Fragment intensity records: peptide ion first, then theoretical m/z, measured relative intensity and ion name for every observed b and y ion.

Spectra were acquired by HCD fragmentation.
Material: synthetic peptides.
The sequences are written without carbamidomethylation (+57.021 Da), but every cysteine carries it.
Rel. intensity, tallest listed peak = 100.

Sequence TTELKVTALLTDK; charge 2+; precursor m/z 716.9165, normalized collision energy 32
860.509 [100] [y8]
147.113 [64] [y1]
332.145 [58] [b3]
363.187 [52] [y3]
761.440 [50] [y7]
988.604 [44] [y9]
262.140 [38] [y2]
203.103 [33] [b2]
615.869 [30] [y11++]
476.271 [27] [y4]
551.348 [20] [y10++]
844.477 [20] [b8]
957.562 [20] [b9]
1101.688 [19] [y10]

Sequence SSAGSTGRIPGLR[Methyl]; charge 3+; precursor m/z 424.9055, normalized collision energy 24
549.823 [100] [y11++]
514.304 [72] [y10++]
593.339 [19] [y12++]
485.793 [12] [y9++]
175.071 [11] [b2]
442.277 [6] [y8++]
391.753 [3] [y7++]
456.293 [3] [y4]
189.135 [1] [y1]

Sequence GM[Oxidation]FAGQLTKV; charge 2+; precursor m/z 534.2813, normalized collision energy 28
863.499 [100] [y8]
205.064 [68] [b2]
645.393 [47] [y6]
716.430 [46] [y7]
352.133 [25] [b3]
246.181 [24] [y2]
347.229 [19] [y3]
423.170 [10] [b4]
460.313 [10] [y4]
822.381 [6] [b8]
505.771 [5] [y9++]
721.334 [5] [b7]
432.253 [4] [y8++]
588.372 [4] [y5]
608.250 [3] [b6]
118.086 [2] [y1]
480.191 [2] [b5]
475.742 [1] [b9++]

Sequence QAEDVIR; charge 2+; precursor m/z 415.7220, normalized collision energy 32
175.119 [100] [y1]
502.298 [72] [y4]
631.341 [67] [y5]
387.271 [60] [y3]
288.203 [54] [y2]
702.378 [28] [y6]
200.103 [4] [b2]
329.146 [1] [b3]

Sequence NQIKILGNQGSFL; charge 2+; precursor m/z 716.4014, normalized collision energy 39
243.109 [100] [b2]
356.193 [41] [b3]
279.170 [32] [y2]
597.372 [23] [b5]
710.456 [9] [b6]
132.102 [6] [y1]
767.477 [6] [b7]
484.288 [5] [b4]
441.264 [3] [b8++]
881.520 [3] [b8]
533.804 [2] [b10++]
551.282 [2] [y5]
1076.610 [2] [y10]
505.293 [1] [b9++]
835.431 [1] [y8]
1153.632 [1] [b11]

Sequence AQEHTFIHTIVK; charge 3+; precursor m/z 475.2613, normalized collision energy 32
147.113 [100] [y1]
200.103 [89] [b2]
246.181 [83] [y2]
533.259 [78] [b9++]
460.313 [73] [y4]
597.372 [69] [y5]
482.735 [46] [b8++]
299.190 [43] [y5++]
548.319 [36] [y9++]
827.405 [32] [b7]
958.572 [31] [y8]
714.321 [29] [b6]
612.840 [24] [y10++]
710.456 [24] [y6]
359.265 [23] [y3]
857.524 [21] [y7]
466.204 [14] [b4]
479.790 [12] [y8++]
589.801 [12] [b10++]
329.146 [10] [b3]
355.732 [8] [y6++]
639.336 [8] [b11++]
429.266 [7] [y7++]
676.870 [4] [y11++]
284.130 [3] [b5++]
357.664 [2] [b6++]
964.464 [2] [b8]
1095.631 [2] [y9]

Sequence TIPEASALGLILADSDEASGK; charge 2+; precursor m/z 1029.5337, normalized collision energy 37
693.305 [100] [y7]
992.453 [99] [y10]
879.369 [89] [y9]
291.166 [87] [y3]
362.203 [76] [y4]
1275.643 [74] [y13]
808.332 [72] [y8]
491.246 [67] [y5]
1105.537 [55] [y11]
204.134 [40] [y2]
606.273 [32] [y6]
1388.727 [25] [y14]
215.139 [21] [b2]
1218.621 [21] [y12]
147.113 [20] [y1]
670.341 [10] [b7]
1459.764 [9] [y15]
1546.796 [7] [y16]
1617.833 [5] [y17]
441.234 [3] [b4]
840.446 [3] [b9]

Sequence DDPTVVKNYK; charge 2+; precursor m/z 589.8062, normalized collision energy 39
651.382 [100] [y5]
474.779 [92] [y8++]
424.219 [91] [y3]
552.314 [82] [y4]
851.499 [82] [y7]
750.451 [80] [y6]
147.113 [51] [y1]
310.176 [31] [y2]
231.061 [29] [b2]
426.253 [23] [y7++]
948.551 [18] [y8]
429.162 [13] [b4]
328.114 [10] [b3]
375.729 [7] [y6++]
528.230 [6] [b5]
326.195 [4] [y5++]
869.436 [4] [b8]
532.293 [3] [y9++]

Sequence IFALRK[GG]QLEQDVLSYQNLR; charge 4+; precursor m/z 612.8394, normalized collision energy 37
780.400 [100] [y6]
530.305 [47] [y4]
693.368 [42] [y5]
893.484 [36] [y7]
261.160 [26] [b2]
402.246 [24] [y3]
175.119 [18] [y1]
728.899 [12] [b11++]
332.197 [11] [b3]
971.578 [11] [b7]
601.382 [8] [b5]
288.203 [7] [y2]
1084.663 [6] [b8]
1213.705 [5] [b9]
347.188 [4] [y5++]
542.835 [4] [b8++]
671.385 [4] [b10++]
992.552 [3] [y8]
1107.579 [3] [y9]
486.293 [2] [b7++]
607.356 [2] [b9++]
778.433 [2] [b12++]

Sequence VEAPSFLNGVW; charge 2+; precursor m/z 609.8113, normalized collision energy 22
205.097 [100] [y1]
1014.525 [80] [b10]
915.457 [28] [b9]
229.118 [15] [b2]
300.155 [13] [b3]
631.309 [13] [b6]
744.393 [12] [b7]
919.467 [12] [y8]
588.314 [10] [y5]
475.230 [8] [y4]
858.436 [6] [b8]
304.166 [4] [y2]
361.187 [3] [y3]
990.504 [3] [y9]
484.240 [2] [b5]
735.382 [2] [y6]

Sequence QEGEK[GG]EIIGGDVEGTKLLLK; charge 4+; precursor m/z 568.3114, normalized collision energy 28
615.359 [100] [y12++]
671.901 [65] [y13++]
586.848 [11] [y11++]
728.443 [10] [y14++]
772.529 [9] [y7]
901.572 [8] [y8]
448.270 [7] [y13+++]
928.437 [7] [b7]
147.113 [5] [y1]
500.824 [5] [y9++]
815.353 [5] [b6]
258.108 [3] [b2]
260.197 [3] [y2]
408.180 [3] [b6++]
464.722 [3] [b7++]
671.712 [3] [y18+++]
792.964 [3] [y15++]
558.337 [2] [y10++]
609.691 [2] [y16+++]
1000.640 [2] [y9]
1229.710 [2] [y12]
373.281 [1] [y3]
386.768 [1] [y7++]
444.173 [1] [b4]
451.289 [1] [y8++]
485.964 [1] [y14+++]
486.365 [1] [y4]
521.264 [1] [b8++]
633.322 [1] [b17+++]

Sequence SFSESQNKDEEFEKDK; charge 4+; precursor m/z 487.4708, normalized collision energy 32
748.847 [100] [y12++]
235.108 [29] [b2]
666.346 [25] [y5]
641.302 [19] [y10++]
262.140 [18] [y2]
147.113 [15] [y1]
390.235 [15] [y3]
519.277 [15] [y4]
571.592 [15] [y14+++]
1039.458 [12] [y8]
499.567 [10] [y12+++]
795.388 [10] [y6]
813.368 [10] [y13++]
856.884 [10] [y14++]
333.676 [9] [y5++]
924.431 [6] [y7]
462.719 [5] [y7++]
520.233 [5] [y8++]
584.280 [5] [y9++]
705.331 [5] [y11++]
398.198 [4] [y6++]
1281.596 [4] [y10]
451.182 [3] [b4]
542.581 [3] [y13+++]
1167.553 [3] [y9]
779.321 [2] [b13++]

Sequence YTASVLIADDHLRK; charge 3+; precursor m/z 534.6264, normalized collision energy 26
669.380 [100] [y12++]
719.904 [37] [y13++]
633.862 [27] [y11++]
265.118 [20] [b2]
540.812 [17] [y9++]
854.448 [13] [y7]
590.346 [9] [y10++]
967.532 [8] [y8]
484.270 [6] [y8++]
553.357 [6] [y4]
783.411 [5] [y6]
427.728 [3] [y7++]
668.384 [3] [y5]
1080.616 [3] [y9]
277.182 [2] [y4++]
334.696 [2] [y5++]